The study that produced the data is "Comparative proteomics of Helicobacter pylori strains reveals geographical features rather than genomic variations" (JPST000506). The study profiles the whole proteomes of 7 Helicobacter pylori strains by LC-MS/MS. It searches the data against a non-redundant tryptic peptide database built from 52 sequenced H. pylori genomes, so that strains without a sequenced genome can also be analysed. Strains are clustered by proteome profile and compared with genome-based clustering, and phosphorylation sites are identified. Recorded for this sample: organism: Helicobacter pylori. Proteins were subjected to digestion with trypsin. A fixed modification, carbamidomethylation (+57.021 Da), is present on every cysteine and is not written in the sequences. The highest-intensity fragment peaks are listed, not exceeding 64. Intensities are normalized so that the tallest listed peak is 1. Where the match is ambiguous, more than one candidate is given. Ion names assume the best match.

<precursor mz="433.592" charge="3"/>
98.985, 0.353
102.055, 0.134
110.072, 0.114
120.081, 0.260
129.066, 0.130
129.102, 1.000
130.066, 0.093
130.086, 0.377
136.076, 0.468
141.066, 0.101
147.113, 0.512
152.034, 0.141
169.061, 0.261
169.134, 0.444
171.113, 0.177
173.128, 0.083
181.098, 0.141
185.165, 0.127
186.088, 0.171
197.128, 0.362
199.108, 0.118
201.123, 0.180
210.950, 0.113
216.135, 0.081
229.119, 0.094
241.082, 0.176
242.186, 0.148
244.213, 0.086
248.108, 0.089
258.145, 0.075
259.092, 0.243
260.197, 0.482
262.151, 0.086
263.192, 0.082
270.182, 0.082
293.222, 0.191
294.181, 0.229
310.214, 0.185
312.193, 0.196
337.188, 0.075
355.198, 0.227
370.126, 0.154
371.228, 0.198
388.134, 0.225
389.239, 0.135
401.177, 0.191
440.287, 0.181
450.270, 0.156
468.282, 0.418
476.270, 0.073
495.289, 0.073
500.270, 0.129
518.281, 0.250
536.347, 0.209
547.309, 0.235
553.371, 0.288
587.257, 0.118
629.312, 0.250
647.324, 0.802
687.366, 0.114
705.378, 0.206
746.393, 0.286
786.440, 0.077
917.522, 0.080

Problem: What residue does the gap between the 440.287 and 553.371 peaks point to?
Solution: Gap: 113.084 | Match: leucine or isoleucine (L/I) | Residue mass: 113.084

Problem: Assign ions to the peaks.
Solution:
- 147.113: y1
- 260.197: y2
- 389.239: y3
- 518.281: y4
- 647.324: y5
- 746.393: y6
- 242.186: b2
- 440.287: b4
- 553.371: b5
- 129.102: y1-H2O
- 130.086: y1-NH3
- 371.228: y3-H2O
- 500.270: y4-H2O
- 629.312: y5-H2O
- 536.347: b5-NH3
- 294.181: int PTL-H2O
- 312.193: int PTL
- 370.126: int EEE-H2O
- 388.134: int EEE
- 102.055: imm(E)

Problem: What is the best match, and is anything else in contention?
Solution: LKPTLVEEEIK (high, 99%)

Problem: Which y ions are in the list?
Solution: y1, y2, y3, y4, y5 and y6.